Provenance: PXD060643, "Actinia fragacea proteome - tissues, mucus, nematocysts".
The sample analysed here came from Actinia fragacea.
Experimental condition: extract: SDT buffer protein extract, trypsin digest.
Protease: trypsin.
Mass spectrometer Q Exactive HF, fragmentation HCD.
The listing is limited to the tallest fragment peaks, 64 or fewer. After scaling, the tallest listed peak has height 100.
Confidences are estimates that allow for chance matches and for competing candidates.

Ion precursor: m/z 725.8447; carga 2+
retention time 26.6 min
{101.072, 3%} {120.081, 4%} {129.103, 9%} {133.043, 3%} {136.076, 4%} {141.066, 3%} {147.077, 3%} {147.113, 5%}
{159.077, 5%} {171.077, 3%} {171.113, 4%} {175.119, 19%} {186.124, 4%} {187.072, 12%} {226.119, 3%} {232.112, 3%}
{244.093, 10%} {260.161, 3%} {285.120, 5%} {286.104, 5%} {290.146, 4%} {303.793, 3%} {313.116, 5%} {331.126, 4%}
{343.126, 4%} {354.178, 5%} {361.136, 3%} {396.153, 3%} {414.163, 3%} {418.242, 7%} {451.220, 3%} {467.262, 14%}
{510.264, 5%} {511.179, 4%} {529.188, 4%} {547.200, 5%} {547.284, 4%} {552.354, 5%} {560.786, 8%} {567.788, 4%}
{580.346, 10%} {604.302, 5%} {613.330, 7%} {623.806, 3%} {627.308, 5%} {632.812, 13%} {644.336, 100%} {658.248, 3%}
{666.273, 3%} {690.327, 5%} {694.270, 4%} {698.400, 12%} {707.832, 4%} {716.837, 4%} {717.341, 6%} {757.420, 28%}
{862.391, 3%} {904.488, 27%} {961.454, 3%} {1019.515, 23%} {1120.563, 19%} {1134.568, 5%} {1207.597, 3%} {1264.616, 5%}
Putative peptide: ADGSTDFLPEKDR
Certainty: 99%
Competing matches: none in contention
Mods: none | Elemental formula: C61H95N17O24 | Monoisotopic mass: 1449.6736 Da | Share of listed intensity explained: 70% | Backbone bonds with an ion: 12 of 12 | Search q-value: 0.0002 | From protein: Uncharacterized protein LOC116295164 (LOC116295164, A0A6P8I1K6) | Measured neutral mass: 1449.675 Da
Fragment assignments:
y5 644.336
y6 757.420
y7 904.488
y8 1019.515
y9 1120.563
y1 175.119
y11^2 632.812
b2 187.072
b3 244.093
y9^2 560.786
y3 418.242
precursor-H2O^2 isotope 717.341
y5-NH3 627.308
y11 1264.616
b6 547.200
a2 159.077
y12^2 690.327
y8^2 510.264
b4-H2O 313.116
y10^2 604.302
b7 694.270
precursor-H2O^2 716.837
b4 331.126
F immonium 120.081
b6-H2O 529.188
y4 547.284
y2 290.146
y10 1207.597
DGST internal 361.136
a7 666.273
b5-H2O 414.163
y11-H2O^2 623.806